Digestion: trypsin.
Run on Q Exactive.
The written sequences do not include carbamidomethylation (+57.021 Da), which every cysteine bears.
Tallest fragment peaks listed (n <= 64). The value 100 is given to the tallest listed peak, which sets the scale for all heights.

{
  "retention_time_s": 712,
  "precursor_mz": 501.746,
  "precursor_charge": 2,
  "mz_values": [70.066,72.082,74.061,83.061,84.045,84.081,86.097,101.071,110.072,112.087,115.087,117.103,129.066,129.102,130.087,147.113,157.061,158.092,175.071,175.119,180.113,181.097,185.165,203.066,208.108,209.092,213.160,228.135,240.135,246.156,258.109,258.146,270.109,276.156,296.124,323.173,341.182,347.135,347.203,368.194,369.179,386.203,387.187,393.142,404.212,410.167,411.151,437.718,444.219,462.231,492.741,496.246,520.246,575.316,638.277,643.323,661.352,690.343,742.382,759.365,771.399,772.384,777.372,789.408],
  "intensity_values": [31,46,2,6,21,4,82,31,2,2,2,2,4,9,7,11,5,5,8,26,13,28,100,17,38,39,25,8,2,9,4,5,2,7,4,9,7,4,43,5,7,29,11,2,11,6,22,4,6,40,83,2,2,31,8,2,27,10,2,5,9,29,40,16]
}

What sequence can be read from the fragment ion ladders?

The precursor appears at m/z 501.746 with charge 2+; its neutral mass is 1001.477 Da.

y-ion ladder, read starting at the C-terminus, from H2O plus a proton (19.018):
y1 175.119: +156.101 = R
y2 246.156: +71.037 = A
y3 347.203: +101.047 = T
y4 462.231: +115.028 = D
y5 575.316: +113.085 = L/I
y6 690.343: +115.027 = D
y7 777.372: +87.029 = S
MH+ - last y ion: 225.11 = tentatively P + Q, order unknown

That gives [225.11]SDLDTAR; these steps do not settle the rest. Leu and Ile weigh the same, so both are written L.

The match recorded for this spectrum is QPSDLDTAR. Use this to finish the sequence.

225.11: QP, 225.111 by calculation
Peptide mass: 1001.478 Da (calculated).

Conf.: 99%
Annotation: {"175.119": "y1+", "246.156": "y2+", "347.203": "y3+", "462.231": "y4+", "575.316": "y5+", "690.343": "y6+", "777.372": "y7+", "437.718": "y8++", "158.092": "y1-NH3+", "444.219": "y4-H2O+", "759.365": "y7-H2O+", "208.108": "b2-H2O+", "209.092": "b2-NH3+", "296.124": "b3-NH3+", "410.167": "b4-H2O+", "411.151": "b4-NH3+", "638.277": "b6-H2O+", "101.071": "a1+", "492.741": "parent-H2O++", "175.071": "int. SD-CO", "203.066": "int. SD", "70.066": "imm P", "74.061": "imm T", "84.045": "imm Q-NH3", "86.097": "imm L/I", "112.087": "imm R-NH3"}